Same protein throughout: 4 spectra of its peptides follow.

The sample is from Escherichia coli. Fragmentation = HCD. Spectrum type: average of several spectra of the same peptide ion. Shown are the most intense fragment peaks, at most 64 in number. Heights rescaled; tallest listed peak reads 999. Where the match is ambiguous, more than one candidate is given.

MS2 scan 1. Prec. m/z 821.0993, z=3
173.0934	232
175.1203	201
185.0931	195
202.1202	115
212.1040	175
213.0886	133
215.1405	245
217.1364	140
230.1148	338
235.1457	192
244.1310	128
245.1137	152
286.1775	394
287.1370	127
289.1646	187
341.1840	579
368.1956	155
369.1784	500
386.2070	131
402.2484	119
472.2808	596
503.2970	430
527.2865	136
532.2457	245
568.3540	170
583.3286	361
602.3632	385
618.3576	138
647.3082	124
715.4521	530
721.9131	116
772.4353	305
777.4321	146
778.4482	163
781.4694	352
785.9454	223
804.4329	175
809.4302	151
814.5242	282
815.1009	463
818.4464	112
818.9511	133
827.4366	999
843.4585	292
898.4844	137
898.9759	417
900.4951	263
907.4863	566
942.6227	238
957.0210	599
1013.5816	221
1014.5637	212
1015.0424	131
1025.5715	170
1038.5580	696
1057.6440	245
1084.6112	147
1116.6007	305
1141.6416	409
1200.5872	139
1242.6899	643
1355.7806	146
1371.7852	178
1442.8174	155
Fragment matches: {"175.12": "y1+ +R", "289.16": "y3+ +GG", "402.25": "y4+ +L", "503.30": "y5+ +T", "602.36": "y6+ +V", "715.45": "y7+ +L", "814.52": "y8+ +V", "942.62": "y9+ +K", "1057.64": "y10+ +D", "1371.79": "y12+ +QW", "1442.82": "y13+ +A", "721.91": "y13++", "785.95": "y14++ +Q", "843.46": "y15++ +D", "907.49": "y16++ +Q", "957.02": "y17++ +V", "1038.56": "y18++ +Y", "1116.60": "y20++ +GV", "230.11": "b2+ +QT", "287.14": "b3+ +G", "386.21": "b4+ +V", "777.43": "y14-NH3++", "898.48": "y16-H2O++", "898.98": "y16-NH3++", "212.10": "b2-H2O+", "213.09": "b2-NH3+", "368.20": "b4-H2O+", "369.18": "b4-NH3+", "532.25": "b5-NH3+", "1200.59": "b11-H2O+", "202.12": "a2+", "815.10": "precursor-H2O+++", "215.14": "int(TL)", "244.13": "int(DK)"}
Sequence: QTGVYVQDQAQWDKVLVTLGGR
Certainty: 99%

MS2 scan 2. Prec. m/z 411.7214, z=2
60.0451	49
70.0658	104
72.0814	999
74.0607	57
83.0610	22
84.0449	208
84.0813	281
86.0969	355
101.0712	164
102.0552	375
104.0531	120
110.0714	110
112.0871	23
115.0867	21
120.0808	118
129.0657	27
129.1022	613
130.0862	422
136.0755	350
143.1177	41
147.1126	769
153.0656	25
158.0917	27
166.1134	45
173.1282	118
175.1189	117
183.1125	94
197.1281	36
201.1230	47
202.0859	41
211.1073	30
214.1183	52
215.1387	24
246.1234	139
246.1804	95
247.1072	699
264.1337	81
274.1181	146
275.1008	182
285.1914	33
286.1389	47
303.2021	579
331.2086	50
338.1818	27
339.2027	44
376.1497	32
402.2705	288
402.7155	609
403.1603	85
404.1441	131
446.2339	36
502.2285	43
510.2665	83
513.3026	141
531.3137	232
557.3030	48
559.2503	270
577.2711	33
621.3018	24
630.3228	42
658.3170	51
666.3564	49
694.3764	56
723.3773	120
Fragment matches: {"147.11": "y1+ +K", "246.18": "y2+ +V", "303.20": "y3+ +G", "402.27": "y4+ +V", "531.31": "y5+ +E", "694.38": "y6+ +Y", "129.10": "y1-H2O+", "130.09": "y1-NH3+", "285.19": "y3-H2O+", "513.30": "y5-H2O+", "274.12": "b2-H2O+", "275.10": "b2-NH3+", "403.16": "b3-H2O+", "404.14": "b3-NH3+", "502.23": "b4-H2O+", "559.25": "b5-H2O+", "658.32": "b6-H2O+", "101.07": "a1+", "264.13": "a2+", "402.72": "precursor-H2O++", "286.14": "int(EVG)", "72.08": "imm. V", "84.04": "imm. E-H2O", "84.08": "imm. K-NH3", "102.06": "imm. E", "136.08": "imm. Y"}
Sequence: QYEVGVK
Certainty: 99%

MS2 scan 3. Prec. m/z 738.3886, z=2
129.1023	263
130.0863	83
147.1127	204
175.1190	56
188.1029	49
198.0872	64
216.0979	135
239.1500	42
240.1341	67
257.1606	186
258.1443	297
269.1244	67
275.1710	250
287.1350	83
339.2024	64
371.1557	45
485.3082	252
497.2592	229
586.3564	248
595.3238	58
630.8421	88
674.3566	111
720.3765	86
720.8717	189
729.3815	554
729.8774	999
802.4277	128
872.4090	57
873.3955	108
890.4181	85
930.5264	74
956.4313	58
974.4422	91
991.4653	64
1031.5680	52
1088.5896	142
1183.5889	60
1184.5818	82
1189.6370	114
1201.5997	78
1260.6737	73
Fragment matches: {"147.11": "y1+ +K", "275.17": "y2+ +Q", "485.31": "y4+ +PI", "586.36": "y5+ +T", "802.43": "y7+ +TD", "930.53": "y8+ +K", "1031.57": "y9+ +T", "1088.59": "y10+ +G", "1189.64": "y11+ +T", "595.32": "y11++", "1260.67": "y12+ +A", "630.84": "y12++", "216.10": "b2+ +QS", "287.14": "b3+ +A", "890.42": "b9+", "991.47": "b10+ +T", "1201.60": "b12+ +PI", "129.10": "y1-H2O+", "130.09": "y1-NH3+", "257.16": "y2-H2O+", "258.14": "y2-NH3+", "198.09": "b2-H2O+", "269.12": "b3-H2O+", "371.16": "b4-NH3+", "872.41": "b9-H2O+", "873.40": "b9-NH3+", "974.44": "b10-NH3+", "1183.59": "b12-H2O+", "1184.58": "b12-NH3+", "188.10": "a2+", "729.38": "precursor-H2O++", "729.88": "precursor-NH3++", "339.20": "int(PIQ)"}
Sequence: QSATGTKTDTPIQK
Certainty: 99%

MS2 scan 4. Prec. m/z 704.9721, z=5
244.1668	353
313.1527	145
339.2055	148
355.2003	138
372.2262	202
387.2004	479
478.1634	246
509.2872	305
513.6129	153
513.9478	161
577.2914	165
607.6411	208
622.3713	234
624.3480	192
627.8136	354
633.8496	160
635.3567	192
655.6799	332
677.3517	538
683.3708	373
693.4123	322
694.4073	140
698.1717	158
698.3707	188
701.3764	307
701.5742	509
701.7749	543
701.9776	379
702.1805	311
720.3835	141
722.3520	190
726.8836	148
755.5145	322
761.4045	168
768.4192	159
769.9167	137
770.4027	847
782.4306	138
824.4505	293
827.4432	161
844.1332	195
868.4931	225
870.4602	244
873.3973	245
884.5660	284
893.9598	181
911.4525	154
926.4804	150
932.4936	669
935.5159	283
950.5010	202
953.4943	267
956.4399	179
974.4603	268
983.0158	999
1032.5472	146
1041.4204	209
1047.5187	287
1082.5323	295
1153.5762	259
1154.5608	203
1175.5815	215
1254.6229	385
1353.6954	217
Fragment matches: {"244.17": "y2+ +PK", "372.23": "y3+ +Q", "509.29": "y4+ +H", "622.37": "y5+ +L", "693.41": "y6+ +A", "824.45": "y7+ +M", "953.49": "y8+ +E", "1082.53": "y9+ +E", "1153.58": "y10+ +A", "577.29": "y10++", "1254.62": "y11+ +T", "627.81": "y11++", "1353.70": "y12+ +V", "677.35": "y12++", "726.88": "y13++ +V", "770.40": "y14++ +S", "870.46": "y16++ +SI", "983.02": "y18++ +PQ", "655.68": "y18+++", "1032.55": "y19++ +V", "844.13": "y23+++", "827.44": "b16++", "355.20": "y3-NH3+", "873.40": "b9-NH3+", "720.38": "b14-H2O++", "769.92": "b15-H2O++", "926.48": "b18-NH3++", "701.38": "precursor-H2O^5", "701.57": "precursor-NH3^5", "313.15": "int(PQS)", "339.21": "int(PIQ)", "694.41": "y6+ iso1", "701.77": "precursor-NH3^5 iso1", "701.98": "precursor-NH3^5 iso2", "702.18": "precursor-NH3^5 iso3", "1154.56": "y10+ iso1"}
Sequence: QSATGTKTDTPIQKVPQSISVVTAEEMALHQPK
Certainty: 99%

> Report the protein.
Ferrichrome outer membrane transporter/phage receptor (fhuA, P06971).

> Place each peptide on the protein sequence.
QSATGTKTDTPIQK (65-78), QSATGTKTDTPIQKVPQSISVVTAEEMALHQPK (65-97), QTGVYVQDQAQWDKVLVTLGGR (464-485), QYEVGVK (553-559).

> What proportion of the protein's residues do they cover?
Residue count: 62 covered of 747 total (8%).